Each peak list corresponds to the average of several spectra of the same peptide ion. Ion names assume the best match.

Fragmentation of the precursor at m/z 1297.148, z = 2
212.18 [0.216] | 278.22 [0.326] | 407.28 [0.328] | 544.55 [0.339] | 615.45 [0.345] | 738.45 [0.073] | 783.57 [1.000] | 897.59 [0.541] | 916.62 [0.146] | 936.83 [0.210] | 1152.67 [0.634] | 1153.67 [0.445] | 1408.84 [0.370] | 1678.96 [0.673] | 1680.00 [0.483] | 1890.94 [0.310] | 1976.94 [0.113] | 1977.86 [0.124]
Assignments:
ion	m/z
y5+	544.55
y6+ +A	615.45
y8+ +PA	783.57
y9+ +N	897.59
y12+ +PSA	1152.67
y18+	1678.96
y21+ +SPN	1976.94
b2+ +YN	278.22
b3+ +E	407.28
y16-H2O++	738.45
y20-H2O++	936.83
b19-NH3+	1890.94
y12+ isotope	1153.67
y18+ isotope	1680.00
y21+ isotope	1977.86
Candidate: YNEPISPNPSSGPTPSANPAALNAVK
Confidence: 90%
Modifications: none
Intensity explained: 89%
Bonds covered: 9 of 25
Stretches of unproven order: Y1-N2, P4-I5, S6-N8, P9-T14, P15-A17, P19-A20, L22-K26

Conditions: In terms of species, the sample is from Zea mays. The data were collected using HCD fragmentation. The fragment scans are low resolution (about ±0.5 m/z).